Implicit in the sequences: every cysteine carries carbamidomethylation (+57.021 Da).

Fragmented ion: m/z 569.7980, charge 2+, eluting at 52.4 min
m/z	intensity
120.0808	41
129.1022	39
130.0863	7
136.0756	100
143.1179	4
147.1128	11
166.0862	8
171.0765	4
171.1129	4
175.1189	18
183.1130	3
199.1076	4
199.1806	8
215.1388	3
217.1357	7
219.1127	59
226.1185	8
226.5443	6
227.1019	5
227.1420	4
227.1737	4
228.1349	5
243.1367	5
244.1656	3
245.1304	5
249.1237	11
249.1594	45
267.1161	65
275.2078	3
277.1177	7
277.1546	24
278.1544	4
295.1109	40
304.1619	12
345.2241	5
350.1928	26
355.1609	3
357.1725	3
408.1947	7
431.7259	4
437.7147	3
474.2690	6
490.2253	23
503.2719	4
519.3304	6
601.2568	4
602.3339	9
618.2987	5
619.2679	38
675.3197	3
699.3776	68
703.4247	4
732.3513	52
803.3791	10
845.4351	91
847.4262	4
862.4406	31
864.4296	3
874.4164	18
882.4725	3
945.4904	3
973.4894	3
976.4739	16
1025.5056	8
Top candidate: LYYPQELGR (confidence 0.99)
Modified residues: none | Calculated mass: 1137.5819 Da | Mass error: -0.4 ppm | Cleavages seen: 6 of 8 | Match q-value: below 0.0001 | From protein: Peroxiredoxin (Ferpe_1805, H9UEB5) | Protein positions: 137-145 | Neutral mass: 1137.581 Da | Peptide ends: one end was not made by the enzyme | Order taken from the database: P4-Q5, L7-G8
Interpreted peaks: 136.0756 immonium Y; 175.1189 y1+; 249.1594 a2+; 277.1546 b2+; 345.2241 y3+; 350.1928 y6++; 355.1609 int PQE; 431.7259 y7++; 474.2690 y4+; 699.3776 y6+; 862.4406 y7+; 1025.5056 y8+

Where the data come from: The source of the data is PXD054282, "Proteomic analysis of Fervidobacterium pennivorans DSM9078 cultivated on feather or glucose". This one is from Fervidobacterium pennivorans DSM 9078. Sample conditions: strain: DSM 9078; genome: CP003260. Enzyme: trypsin. The data come from Orbitrap Exploris 480.